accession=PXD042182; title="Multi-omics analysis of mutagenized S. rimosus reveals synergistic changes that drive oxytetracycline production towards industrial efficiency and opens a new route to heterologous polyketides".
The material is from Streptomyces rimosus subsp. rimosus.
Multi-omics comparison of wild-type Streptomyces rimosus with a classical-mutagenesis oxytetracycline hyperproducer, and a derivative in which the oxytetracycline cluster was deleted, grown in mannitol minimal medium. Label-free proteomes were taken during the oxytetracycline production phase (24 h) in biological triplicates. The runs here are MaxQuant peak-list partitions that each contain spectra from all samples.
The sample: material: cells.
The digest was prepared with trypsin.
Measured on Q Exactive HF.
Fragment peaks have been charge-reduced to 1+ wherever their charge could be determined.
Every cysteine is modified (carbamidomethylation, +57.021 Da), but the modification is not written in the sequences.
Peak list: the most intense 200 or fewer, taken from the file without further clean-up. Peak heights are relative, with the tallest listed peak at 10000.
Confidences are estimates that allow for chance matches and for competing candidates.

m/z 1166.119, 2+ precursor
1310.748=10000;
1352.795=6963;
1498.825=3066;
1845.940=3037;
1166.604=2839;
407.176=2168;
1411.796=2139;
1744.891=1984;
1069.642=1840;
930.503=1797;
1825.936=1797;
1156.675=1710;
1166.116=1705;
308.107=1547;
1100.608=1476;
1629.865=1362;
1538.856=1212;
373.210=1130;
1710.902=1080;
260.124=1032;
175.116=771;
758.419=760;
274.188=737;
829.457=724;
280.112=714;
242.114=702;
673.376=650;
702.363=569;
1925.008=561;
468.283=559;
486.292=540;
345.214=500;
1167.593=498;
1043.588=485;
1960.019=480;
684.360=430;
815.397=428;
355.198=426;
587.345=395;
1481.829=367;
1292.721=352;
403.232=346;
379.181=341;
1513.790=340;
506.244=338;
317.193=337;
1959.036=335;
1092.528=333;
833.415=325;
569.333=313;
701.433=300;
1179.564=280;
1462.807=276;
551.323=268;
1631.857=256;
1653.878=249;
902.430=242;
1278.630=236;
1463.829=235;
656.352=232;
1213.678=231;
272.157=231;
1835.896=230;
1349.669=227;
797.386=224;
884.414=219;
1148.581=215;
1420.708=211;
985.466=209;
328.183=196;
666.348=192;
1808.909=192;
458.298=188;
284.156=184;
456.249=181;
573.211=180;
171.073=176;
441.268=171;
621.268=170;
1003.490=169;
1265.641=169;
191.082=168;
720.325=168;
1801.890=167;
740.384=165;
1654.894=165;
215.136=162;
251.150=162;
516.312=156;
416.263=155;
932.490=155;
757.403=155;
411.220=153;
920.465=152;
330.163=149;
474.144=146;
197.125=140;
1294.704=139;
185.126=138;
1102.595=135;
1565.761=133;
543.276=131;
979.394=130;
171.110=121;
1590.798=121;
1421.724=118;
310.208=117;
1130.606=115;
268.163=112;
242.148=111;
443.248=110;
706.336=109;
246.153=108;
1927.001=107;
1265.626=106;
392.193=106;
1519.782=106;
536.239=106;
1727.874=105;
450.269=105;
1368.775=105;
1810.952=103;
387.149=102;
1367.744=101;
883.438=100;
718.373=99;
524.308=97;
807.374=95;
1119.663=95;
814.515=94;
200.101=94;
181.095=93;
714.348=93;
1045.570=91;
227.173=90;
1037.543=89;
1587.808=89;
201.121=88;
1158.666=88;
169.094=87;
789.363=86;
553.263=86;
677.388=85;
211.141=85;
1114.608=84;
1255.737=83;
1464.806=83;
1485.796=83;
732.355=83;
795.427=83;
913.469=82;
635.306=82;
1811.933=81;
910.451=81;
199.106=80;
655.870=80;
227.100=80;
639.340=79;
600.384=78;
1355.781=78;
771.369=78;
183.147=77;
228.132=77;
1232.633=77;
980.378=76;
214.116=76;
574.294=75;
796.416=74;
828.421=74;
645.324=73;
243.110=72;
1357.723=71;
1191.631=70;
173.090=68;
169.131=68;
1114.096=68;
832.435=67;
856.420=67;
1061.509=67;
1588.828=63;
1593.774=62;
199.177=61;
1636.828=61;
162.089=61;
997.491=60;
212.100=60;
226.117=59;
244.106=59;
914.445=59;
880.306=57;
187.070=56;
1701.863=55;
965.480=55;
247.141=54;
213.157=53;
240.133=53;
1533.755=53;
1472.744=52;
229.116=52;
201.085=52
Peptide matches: {"TSALLTDMSTPLGLTAGNALEVR": 0.99}
Formula: C99H171N27O35S | Share of listed intensity explained: 48% | Backbone bonds with an ion: 18 of 22 | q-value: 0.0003 | Protein match: Pyrimidine-nucleoside phosphorylase (pdp, A0ABY3YZG9) | Species: Streptomyces rimosus | Measured neutral mass: 2330.223 Da | Order not fixed by the main ion series: T1-A3, G17-N18, V22-R23
Annotation: b(2)-H2O = 171.073; b(3)-H2O = 242.114; AGN internal = 243.110; b(3) = 260.124; y(2) = 274.188; a(4) = 345.214; b(4)-H2O = 355.198; b(4) = 373.210; y(3) = 403.232; LLTD internal = 443.248; a(5) = 458.298; b(5)-H2O = 468.283; b(5) = 486.292; y(4) = 516.312; b(6)-H2O = 569.333; b(6) = 587.345; y(13)^2 = 655.870; b(7)-H2O = 684.360; b(7) = 702.363; y(7) = 758.419; b(8)-H2O = 815.397; y(8) = 829.457; b(8) = 833.415; b(9)-H2O = 902.430; y(9)-NH3 = 913.469; y(9) = 930.503; b(10)-H2O = 1003.490; y(10) = 1043.588; y(11) = 1100.608; precursor^2 = 1166.116; y(12) = 1213.678; y(13)-H2O = 1292.721; y(13) = 1310.748; y(14) = 1411.796; y(15) = 1498.825; y(16) = 1629.865; b(18)-NH3 = 1727.874; b(18) = 1744.891; y(18) = 1845.940; y(19) = 1959.036